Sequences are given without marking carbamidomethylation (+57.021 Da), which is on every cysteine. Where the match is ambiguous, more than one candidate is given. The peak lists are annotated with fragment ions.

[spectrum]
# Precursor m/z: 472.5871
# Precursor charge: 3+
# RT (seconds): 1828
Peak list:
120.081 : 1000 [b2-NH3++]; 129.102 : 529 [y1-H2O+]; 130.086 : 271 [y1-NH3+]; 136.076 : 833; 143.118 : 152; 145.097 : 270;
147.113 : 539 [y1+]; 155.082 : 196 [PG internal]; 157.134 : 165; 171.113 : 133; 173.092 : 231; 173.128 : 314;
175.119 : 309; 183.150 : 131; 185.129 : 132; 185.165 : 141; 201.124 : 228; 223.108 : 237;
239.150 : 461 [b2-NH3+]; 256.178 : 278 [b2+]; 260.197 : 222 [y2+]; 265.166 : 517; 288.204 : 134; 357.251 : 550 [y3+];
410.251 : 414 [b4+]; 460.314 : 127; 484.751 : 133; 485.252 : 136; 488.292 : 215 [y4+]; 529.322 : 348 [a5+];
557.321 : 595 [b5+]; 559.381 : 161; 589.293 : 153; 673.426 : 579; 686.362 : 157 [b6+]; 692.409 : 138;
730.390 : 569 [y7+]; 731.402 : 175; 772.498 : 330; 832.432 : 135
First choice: VRPGFEGGQMPLK
Match confidence: very strong
Bonds covered: 8 of 12
Neutral mass: 1414.739 Da
Residues the ladder does not order: V1-R2, P3-G4, G7-Q9

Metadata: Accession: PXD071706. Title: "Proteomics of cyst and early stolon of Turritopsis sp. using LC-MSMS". Cysts and early stolons lysed, reduced/alkylated, proteolytically digested and cleaned up; label-free LC-MS/MS on an Orbitrap instrument; data processed in Proteome Discoverer. Sample conditions: organism: Turritopsis sp; material: early stolon; treatment: mechanical injury. Digest: trypsin. Mass spectrometer: LTQ Orbitrap. Fragmentation method: HCD.